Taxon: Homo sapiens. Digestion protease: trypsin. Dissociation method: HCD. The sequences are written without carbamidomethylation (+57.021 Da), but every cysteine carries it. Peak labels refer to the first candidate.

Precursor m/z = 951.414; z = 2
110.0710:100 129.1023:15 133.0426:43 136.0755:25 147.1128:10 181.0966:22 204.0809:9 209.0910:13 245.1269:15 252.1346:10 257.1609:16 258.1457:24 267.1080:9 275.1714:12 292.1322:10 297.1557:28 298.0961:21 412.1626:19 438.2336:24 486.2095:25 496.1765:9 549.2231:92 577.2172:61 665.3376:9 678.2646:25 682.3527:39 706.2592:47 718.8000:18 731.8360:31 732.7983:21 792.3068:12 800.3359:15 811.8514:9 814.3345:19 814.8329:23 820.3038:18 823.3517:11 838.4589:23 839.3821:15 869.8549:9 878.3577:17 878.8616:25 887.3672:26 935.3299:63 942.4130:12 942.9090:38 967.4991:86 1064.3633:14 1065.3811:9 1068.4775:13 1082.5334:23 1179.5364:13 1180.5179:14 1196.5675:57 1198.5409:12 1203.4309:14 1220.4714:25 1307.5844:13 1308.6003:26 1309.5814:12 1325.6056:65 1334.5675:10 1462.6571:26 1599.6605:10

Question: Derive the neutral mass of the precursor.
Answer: The calculation (m/z − 1.00728) × 2 returns 1900.813 Da.

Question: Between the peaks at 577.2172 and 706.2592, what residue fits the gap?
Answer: A gap of 129.0420 fits glutamate (E), residue mass 129.0426.

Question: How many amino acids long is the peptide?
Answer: 15 residues.

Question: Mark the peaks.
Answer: 147.1128 (y1), 275.1714 (y2), 438.2336 (y3), 682.3527 (y5), 838.4589 (y6), 967.4991 (y7), 1082.5334 (y8), 1196.5675 (y9), 1325.6056 (y10), 1462.6571 (y11), 731.8360 (y11++), 811.8514 (y12++), 209.0910 (b2), 577.2172 (b5), 706.2592 (b6), 820.3038 (b7), 935.3299 (b8), 1064.3633 (b9), 1220.4714 (b10), 732.7983 (b12++), 814.3345 (b13++), 878.3577 (b14++), 129.1023 (y1-H2O), 257.1609 (y2-H2O), 258.1457 (y2-NH3), 1179.5364 (y9-NH3), 1307.5844 (y10-H2O), 1203.4309 (b10-NH3), 869.8549 (b14-NH3++), 181.0966 (a2), 252.1346 (a3), 549.2231 (a5), 678.2646 (a6), 792.3068 (a7), 942.4130 (precursor-H2O++), 942.9090 (precursor-NH3++), 245.1269 (internal-PF), 267.1080 (internal-HE), 298.0961 (internal-CH), 496.1765 (internal-HEND), 110.0710 (immonium H), 133.0426 (immonium C(cam)), 136.0755 (immonium Y), 814.8329 (b13++ iso1), 878.8616 (b14++ iso1)

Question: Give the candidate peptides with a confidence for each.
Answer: [-17.0265]-QPACHENDERPFYQK
P(correct): 0.99

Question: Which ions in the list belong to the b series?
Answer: b2, b5, b6, b7, b8, b9, b10, b12, b13 and b14.